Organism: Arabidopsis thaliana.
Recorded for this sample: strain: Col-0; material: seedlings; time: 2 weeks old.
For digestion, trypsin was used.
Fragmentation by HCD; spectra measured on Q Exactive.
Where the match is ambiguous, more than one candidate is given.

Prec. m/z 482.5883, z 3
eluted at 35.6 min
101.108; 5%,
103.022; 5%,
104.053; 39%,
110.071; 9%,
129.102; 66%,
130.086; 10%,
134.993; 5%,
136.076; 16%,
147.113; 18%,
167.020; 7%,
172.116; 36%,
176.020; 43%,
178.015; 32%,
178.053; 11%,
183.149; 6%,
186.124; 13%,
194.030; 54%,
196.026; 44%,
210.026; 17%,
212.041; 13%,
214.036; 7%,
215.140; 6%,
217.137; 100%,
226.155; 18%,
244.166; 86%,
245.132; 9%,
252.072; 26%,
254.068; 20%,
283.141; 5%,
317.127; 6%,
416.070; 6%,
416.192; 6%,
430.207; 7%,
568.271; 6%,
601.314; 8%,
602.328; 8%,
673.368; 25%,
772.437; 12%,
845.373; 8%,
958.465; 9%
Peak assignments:
ion	m/z
a2	217.137
y2	244.166
y1-H2O	129.102
immonium M	104.053
y7	673.368
y1	147.113
y2-H2O	226.155
y8	772.437
y1-NH3	130.086
b2	245.132
b10	958.465
y6	602.328
y12^2	601.314
int(AGGM)	317.127
immonium K	101.108
Proposed sequence: MIEDGKVAGGMIPK
Probability: 0.99
Molecular formula: C62H108N16O19S2
Calculated mass: 1444.7418 Da
Explained intensity: 51%
Bond coverage: 7 of 13
Order not fixed by the main ion series: M1-I2, E3-K6, M11-I12